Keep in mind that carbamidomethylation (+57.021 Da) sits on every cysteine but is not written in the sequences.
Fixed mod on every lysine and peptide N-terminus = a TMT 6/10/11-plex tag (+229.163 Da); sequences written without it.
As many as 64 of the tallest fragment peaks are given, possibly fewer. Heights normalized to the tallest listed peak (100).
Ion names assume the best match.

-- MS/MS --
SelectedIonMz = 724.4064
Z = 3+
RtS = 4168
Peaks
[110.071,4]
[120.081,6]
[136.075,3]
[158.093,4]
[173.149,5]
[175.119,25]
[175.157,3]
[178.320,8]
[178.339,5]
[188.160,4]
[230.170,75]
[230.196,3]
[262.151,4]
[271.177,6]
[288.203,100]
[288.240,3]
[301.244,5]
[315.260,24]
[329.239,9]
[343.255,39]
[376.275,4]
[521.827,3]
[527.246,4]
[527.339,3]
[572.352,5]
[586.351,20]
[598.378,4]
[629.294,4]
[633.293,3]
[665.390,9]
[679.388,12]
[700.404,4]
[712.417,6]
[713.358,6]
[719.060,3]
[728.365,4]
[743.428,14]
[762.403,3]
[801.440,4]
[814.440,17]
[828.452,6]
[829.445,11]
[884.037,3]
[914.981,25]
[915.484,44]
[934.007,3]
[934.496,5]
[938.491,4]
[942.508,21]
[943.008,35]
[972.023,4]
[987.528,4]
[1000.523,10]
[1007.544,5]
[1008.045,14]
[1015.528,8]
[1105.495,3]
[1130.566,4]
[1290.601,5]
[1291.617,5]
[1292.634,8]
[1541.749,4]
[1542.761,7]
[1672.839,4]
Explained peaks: 175.119 y1 +R; 288.203 y2 +L; 814.440 y7; 1000.523 y8 +W; 914.981 y13++; 343.255 b1 +L; 521.827 b5++; 586.351 b6++ +E; 679.388 b7++ +W; 828.452 b10++ +PSN; 942.508 b12++ +LD; 158.093 y1-NH3; 271.177 y2-NH3; 315.260 a1; 527.246 PSNLD internal; 700.404 PMNK internal; 829.445 PMNKE internal; 1015.528 PMNKEW internal; 230.170 tag ion; 915.484 y13++ M+1; 943.008 b12++ M+1
Putative peptide: LPMNKEWPSNLDLR (prob. 99%)
Modifications: only the fixed ones
Molecular formula: C92[13C]8H161N23[15N]2O26S
Calculated monoisotopic mass: 2170.1974 Da
Precursor mass error: -0.0 ppm
Share of listed intensity explained: 70%
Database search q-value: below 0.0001
Protein's organism: Homo sapiens
Residues whose order the peaks leave open: P2-K5, P8-N10, L11-D12

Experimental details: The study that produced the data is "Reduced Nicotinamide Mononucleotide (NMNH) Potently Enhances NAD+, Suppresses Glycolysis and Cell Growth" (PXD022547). The biological source of the sample is Homo sapiens. Sample details: material: cultured cells. Digest: trypsin. Recorded with HCD fragmentation (instrument: Orbitrap Fusion Lumos).